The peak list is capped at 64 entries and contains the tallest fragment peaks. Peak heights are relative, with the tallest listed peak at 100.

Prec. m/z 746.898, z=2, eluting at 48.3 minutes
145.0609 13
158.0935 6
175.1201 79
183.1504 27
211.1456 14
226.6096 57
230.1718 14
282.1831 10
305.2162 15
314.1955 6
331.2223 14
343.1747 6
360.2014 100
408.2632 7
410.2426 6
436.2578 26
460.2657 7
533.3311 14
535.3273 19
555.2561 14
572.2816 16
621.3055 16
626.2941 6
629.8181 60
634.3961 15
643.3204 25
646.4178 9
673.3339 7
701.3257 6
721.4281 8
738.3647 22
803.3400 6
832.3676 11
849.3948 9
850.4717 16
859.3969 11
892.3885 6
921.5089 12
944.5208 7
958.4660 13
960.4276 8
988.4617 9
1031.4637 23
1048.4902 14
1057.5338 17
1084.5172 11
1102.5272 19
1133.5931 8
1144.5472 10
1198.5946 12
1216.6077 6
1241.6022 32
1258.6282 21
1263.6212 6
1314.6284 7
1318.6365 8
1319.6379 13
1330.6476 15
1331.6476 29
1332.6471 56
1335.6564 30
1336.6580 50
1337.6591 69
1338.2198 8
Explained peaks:
  158.0935 y1-NH3
  175.1201 y1
  305.2162 intact tag
  343.1747 y3-NH3
  360.2014 y3
  408.2632 a1
  436.2578 b1
  535.3273 b2
  555.2561 y5-NH3
  572.2816 y5
  626.2941 y6-NH3
  634.3961 b3
  643.3204 y6
  721.4281 b4
  850.4717 b5
  859.3969 y8
  921.5089 b6
  958.4660 y9
  1057.5338 y10
  1133.5931 b8
Proposed peptide: [+304.2071]-MVVSEAPDGQR, near certain
Formula: C56[13C]7H106N16[15N]2O21S | Share of listed intensity explained: 34% | Backbone bonds with an ion: 8 of 10 | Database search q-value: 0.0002 | Measured neutral mass: 1491.781 Da | Residues whose order the peaks leave open: P7-D8, G9-Q10

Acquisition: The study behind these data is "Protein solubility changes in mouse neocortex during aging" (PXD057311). The sample was taken from Mus musculus. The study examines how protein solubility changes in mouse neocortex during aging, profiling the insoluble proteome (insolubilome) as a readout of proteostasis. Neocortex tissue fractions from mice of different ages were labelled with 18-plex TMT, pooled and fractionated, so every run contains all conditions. Cleavage enzyme: trypsin. Spectra were acquired by HCD fragmentation; the instrument was Orbitrap Exploris 480.